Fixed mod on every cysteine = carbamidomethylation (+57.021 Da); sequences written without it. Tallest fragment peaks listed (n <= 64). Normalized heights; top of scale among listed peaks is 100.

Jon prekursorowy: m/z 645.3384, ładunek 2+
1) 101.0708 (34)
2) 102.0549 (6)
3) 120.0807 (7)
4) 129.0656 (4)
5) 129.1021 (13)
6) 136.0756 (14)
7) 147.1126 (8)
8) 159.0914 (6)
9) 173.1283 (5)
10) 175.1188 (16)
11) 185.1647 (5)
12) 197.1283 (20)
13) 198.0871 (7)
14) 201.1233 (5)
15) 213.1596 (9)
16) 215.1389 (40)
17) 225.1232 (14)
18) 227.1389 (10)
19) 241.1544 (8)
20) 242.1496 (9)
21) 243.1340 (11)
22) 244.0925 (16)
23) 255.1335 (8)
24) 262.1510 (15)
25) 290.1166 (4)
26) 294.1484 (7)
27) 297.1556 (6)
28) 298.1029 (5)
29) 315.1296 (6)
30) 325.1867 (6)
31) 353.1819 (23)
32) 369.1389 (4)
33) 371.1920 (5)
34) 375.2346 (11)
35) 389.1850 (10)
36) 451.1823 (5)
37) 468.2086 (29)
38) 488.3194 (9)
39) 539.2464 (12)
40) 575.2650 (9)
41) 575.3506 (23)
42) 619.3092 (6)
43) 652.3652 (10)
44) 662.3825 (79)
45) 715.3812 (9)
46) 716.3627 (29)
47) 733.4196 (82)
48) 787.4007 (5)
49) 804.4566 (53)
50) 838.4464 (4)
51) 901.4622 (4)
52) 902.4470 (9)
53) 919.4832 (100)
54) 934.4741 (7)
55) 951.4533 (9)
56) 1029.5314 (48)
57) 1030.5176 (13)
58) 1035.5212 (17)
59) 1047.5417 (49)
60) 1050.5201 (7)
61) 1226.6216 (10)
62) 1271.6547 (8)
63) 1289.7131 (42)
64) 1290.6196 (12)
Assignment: ELQDAASSLISR - secure, 99%
PTMs: none
Precursor error: -0.0 ppm
Share of listed intensity explained: 66%
Bond coverage: 10 of 11
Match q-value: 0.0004
Residues the ladder does not order: E1-L2
Peaks accounted for:
ion	m/z
y1	175.1188
y2	262.1510
y3	375.2346
y4	488.3194
y5	575.3506
y6	662.3825
y7	733.4196
y8	804.4566
y9	919.4832
y10	1047.5417
b2	243.1340
b3	371.1920
y10-H2O	1029.5314
y10-NH3	1030.5176
b2-H2O	225.1232
b3-H2O	353.1819
b4-H2O	468.2086
b5-H2O	539.2464
a1	102.0549
a2	215.1389
int(SL-CO)	173.1283
int(SL)	201.1233
int(LQ)	242.1496
int(QD)	244.0925
int(QDA)	315.1296
Imm-Q	101.0708

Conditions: Sample species: Nicotiana benthamiana. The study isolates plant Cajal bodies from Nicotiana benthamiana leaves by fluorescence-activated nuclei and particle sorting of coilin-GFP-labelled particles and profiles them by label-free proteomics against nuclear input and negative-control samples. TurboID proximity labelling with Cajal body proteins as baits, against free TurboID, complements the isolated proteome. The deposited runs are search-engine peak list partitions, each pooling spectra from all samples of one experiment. Recorded for this sample: material: leaf nuclear fractions and isolated Cajal bodies; extract: fluorescence-activated sorted nuclei and particles, crosslink reversed; method: label-free, Orbitrap Exploris 480, top20 HCD; pooled peak list. Protease for the digest: trypsin. Fragments with a clear isotope pattern were recalculated as singly charged ions.